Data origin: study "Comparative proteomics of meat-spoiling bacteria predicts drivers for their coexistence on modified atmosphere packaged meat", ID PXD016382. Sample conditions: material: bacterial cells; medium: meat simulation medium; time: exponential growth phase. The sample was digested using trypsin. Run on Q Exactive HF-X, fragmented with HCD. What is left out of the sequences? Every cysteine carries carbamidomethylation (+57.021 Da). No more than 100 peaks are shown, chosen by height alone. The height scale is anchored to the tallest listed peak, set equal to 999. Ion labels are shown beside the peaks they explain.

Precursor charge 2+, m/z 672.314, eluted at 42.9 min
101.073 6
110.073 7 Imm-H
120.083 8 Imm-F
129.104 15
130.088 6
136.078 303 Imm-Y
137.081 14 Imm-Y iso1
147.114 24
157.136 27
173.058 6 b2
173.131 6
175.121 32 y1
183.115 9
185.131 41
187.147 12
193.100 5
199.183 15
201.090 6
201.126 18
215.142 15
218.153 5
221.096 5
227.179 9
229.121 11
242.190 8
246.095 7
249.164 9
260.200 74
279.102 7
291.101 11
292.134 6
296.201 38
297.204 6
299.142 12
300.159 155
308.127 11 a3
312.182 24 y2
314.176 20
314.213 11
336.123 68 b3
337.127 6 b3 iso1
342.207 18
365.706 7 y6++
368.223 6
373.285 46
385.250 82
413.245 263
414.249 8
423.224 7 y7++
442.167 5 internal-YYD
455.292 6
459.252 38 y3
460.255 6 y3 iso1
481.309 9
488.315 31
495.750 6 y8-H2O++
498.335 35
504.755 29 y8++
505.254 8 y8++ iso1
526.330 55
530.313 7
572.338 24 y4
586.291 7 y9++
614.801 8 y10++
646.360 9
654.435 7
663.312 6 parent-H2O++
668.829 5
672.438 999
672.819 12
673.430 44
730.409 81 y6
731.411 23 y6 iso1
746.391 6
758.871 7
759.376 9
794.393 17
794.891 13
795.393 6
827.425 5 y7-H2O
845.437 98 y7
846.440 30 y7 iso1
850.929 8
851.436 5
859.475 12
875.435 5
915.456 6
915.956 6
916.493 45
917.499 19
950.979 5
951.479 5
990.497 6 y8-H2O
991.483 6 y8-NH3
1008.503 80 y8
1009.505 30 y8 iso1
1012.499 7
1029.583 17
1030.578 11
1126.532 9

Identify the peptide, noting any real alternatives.
DGYYDGTIFHR
Certainty: confident
Probable second peptide in the scan: VTIIGGGVSGVNAAK (2+, m/z 671.90): 147.11 y1, 201.13 b2, 218.15 y2, 314.21 b3, 646.36 y7, 859.48 y10, 916.49 y11, 1029.58 y12